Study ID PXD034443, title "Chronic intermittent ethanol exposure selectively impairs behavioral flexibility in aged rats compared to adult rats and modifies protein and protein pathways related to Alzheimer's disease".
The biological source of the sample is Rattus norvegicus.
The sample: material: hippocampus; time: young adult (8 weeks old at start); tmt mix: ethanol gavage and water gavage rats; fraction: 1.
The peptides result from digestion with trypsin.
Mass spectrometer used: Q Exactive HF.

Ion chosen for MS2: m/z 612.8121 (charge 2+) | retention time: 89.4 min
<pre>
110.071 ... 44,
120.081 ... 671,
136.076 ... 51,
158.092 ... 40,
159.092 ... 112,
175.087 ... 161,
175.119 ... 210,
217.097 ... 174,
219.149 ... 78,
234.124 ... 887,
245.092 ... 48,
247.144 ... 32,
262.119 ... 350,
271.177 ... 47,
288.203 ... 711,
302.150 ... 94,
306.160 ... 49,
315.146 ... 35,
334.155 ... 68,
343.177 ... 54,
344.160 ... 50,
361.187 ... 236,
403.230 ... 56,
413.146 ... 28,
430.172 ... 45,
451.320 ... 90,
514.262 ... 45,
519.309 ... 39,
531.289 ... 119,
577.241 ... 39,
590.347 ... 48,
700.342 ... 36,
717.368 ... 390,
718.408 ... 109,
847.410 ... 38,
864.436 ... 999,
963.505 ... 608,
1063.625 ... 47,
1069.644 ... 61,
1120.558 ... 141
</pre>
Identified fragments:
175.12 → y1
288.20 → y2
403.23 → y3
531.29 → y4
717.37 → y5
864.44 → y6
963.51 → y7
262.12 → b2
361.19 → b3
158.09 → y1-17
271.18 → y2-17
514.26 → y4-17
700.34 → y5-17
847.41 → y6-17
245.09 → b2-17
343.18 → b3-18
344.16 → b3-17
234.12 → a2
219.15 → internal FV-28
247.14 → internal FV
306.16 → internal FW-28
315.15 → internal WQ
334.16 → internal FW
430.17 → internal WQD
577.24 → internal FWQD
120.08 → imm F
159.09 → imm W
Proposed peptide: NFVFWQDIR [0.99]
PTMs: none; Elemental formula: C59H81N15O14; Error: +0.7 ppm; Bonds covered: 7 of 8; Source protein: Oxysterol-binding protein (Osbpl6, A6HMH4); Order taken from the database: N1-F2